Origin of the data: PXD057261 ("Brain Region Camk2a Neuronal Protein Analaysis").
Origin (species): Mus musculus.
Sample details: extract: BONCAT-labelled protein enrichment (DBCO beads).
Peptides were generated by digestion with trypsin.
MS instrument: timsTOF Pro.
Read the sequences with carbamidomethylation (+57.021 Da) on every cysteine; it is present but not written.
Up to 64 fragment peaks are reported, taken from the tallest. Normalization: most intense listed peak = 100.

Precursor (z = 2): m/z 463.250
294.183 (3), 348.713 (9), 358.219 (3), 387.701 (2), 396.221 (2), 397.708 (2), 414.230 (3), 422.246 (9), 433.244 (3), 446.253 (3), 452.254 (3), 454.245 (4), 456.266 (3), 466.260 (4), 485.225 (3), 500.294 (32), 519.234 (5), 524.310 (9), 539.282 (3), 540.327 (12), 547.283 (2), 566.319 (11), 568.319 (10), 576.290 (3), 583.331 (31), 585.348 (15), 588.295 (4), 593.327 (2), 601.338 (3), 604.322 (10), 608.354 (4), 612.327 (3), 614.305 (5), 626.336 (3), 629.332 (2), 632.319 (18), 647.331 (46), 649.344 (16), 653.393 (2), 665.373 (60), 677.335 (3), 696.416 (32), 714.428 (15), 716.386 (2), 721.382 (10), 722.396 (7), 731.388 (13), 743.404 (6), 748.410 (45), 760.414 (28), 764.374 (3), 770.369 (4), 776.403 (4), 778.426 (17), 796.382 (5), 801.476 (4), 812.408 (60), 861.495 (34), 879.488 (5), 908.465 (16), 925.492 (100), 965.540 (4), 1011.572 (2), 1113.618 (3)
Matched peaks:
y2	294.183
y4	452.254
y5	608.354
y6	665.373
y7	812.408
b6	632.319
b7	760.414
y7-CH4SO	748.410
b6-CH4SO	568.319
b6-H2O	614.305
b7-CH4SO	696.416
a6	604.322
prec-H2O^2	454.245
prec	925.492
Peptide call: LM(+15.99)GRGTKF (confidence 0.99)
Mods: oxidation on M2 | Molecular formula: C40H68N12O11S | Explained intensity: 48% | Cleavages seen: 6 of 7 | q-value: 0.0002 | Organism: Mus musculus | Measured neutral mass: 924.485 Da